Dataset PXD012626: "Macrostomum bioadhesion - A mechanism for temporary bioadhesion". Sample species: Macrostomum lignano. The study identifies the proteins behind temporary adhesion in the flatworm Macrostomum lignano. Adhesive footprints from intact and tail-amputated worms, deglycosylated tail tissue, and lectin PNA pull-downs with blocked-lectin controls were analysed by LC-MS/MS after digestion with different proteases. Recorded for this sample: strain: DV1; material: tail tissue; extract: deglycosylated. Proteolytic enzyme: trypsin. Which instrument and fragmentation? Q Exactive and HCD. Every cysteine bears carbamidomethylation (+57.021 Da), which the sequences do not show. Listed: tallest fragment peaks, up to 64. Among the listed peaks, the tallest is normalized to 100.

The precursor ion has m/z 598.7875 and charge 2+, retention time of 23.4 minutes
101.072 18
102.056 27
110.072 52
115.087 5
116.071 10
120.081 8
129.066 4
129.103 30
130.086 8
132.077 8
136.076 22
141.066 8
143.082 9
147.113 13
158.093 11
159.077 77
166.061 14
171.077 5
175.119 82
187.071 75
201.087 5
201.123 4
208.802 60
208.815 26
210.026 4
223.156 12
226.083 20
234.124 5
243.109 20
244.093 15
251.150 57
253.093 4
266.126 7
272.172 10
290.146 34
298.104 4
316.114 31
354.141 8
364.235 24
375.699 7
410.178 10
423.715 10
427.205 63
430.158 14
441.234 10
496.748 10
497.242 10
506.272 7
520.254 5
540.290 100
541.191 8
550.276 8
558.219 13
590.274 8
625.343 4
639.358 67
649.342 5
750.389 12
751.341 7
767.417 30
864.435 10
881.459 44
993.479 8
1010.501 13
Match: DAENQVLHDR - confident
Modifications: none; Calculated monoisotopic mass: 1195.5582 Da; Mass error: +1.9 ppm; Matched intensity: 74%; Backbone bonds with an ion: 8 of 9; Residues the ladder does not order: D1-A2
What each peak is:
mz,ion
540.29,y4
175.12,y1
159.08,a2
187.07,b2
639.36,y5
427.21,y3
251.15,int LH
110.07,imm(H)
881.46,y7
290.15,y2
316.11,b3
767.42,y6
102.06,imm(E)
226.08,int EN-H2O
243.11,int NQ
101.07,imm(Q)
244.09,int EN
430.16,b4
558.22,b5
1010.50,y8
750.39,y6-NH3
223.16,int LH-CO
158.09,y1-NH3
497.24,y8-NH3^2
864.44,y7-NH3
441.23,y7^2
496.75,y8-H2O^2
410.18,y3-NH3
541.19,b5-NH3
993.48,y8-NH3
590.27,parent-NH3^2
375.70,y6-NH3^2
201.09,int AE
298.10,b3-H2O
253.09,int HD